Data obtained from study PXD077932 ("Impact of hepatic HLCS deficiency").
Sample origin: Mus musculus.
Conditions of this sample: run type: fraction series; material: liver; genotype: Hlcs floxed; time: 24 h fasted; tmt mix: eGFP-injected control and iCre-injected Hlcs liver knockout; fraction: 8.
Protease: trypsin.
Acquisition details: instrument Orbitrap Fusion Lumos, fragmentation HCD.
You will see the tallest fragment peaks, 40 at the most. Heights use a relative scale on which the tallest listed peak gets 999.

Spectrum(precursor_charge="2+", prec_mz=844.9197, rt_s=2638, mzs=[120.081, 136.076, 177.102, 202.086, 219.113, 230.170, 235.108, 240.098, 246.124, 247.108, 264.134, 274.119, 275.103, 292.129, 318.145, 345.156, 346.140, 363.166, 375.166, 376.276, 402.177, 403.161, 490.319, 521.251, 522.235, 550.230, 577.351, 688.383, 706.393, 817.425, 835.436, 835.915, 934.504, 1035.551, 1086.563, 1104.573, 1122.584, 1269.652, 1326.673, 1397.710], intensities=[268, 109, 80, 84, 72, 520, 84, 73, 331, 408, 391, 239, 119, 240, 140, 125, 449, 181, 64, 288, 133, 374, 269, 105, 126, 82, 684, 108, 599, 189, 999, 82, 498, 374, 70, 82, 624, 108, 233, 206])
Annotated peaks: immonium F = 120.081; immonium Y = 136.076; intact tag = 230.170; YA internal = 235.108; a_2 = 264.134; b_2-H2O = 274.119; b_2-NH3 = 275.103; b_2 = 292.129; b_3-H2O = 345.156; b_3-NH3 = 346.140; b_3 = 363.166; y_1 = 376.276; b_4-H2O = 402.177; b_4-NH3 = 403.161; y_2 = 490.319; b_5-NH3 = 550.230; y_3 = 577.351; y_4-H2O = 688.383; y_4 = 706.393; y_5-H2O = 817.425; y_5 = 835.436; parent-H2O 2+ = 835.915; y_6 = 934.504; y_7 = 1035.551; y_8-H2O = 1104.573; y_8 = 1122.584; y_9 = 1269.652; y_10 = 1326.673; y_11 = 1397.710
Ranked matches:
1) QYAGFSTVEESNK(tmt) [confident]
Explained intensity: 85%
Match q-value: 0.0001
Residues the ladder does not order: Q1-Y2